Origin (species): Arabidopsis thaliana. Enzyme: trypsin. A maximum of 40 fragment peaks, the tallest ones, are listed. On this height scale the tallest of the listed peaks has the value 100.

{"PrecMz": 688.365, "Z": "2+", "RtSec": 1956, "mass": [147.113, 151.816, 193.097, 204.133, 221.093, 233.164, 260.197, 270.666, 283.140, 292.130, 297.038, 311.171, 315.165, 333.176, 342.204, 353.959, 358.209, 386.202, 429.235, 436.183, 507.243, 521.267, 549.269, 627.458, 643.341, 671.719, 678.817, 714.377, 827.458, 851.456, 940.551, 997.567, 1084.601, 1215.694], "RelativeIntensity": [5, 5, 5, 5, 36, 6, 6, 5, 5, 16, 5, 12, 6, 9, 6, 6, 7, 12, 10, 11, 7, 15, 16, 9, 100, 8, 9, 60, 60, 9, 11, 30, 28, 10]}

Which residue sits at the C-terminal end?
It is lysine (K).

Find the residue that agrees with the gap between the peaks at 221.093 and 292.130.
The observed gap, 71.037, agrees with the residue mass of alanine (A), 71.037.

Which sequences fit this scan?
YGASGLLAPNVEGK
Estimated confidence: 0.99
Competing matches: none in contention

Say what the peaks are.
147.113 → y1
204.133 → y2
333.176 → y3
643.341 → y6
714.377 → y7
827.458 → y8
940.551 → y9
997.567 → y10
1084.601 → y11
221.093 → b2
292.130 → b3
436.183 → b5
549.269 → b6
315.165 → y3-H2O
193.097 → a2
283.140 → APN internal
311.171 → PNV internal

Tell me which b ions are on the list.
b2, b3, b5 and b6.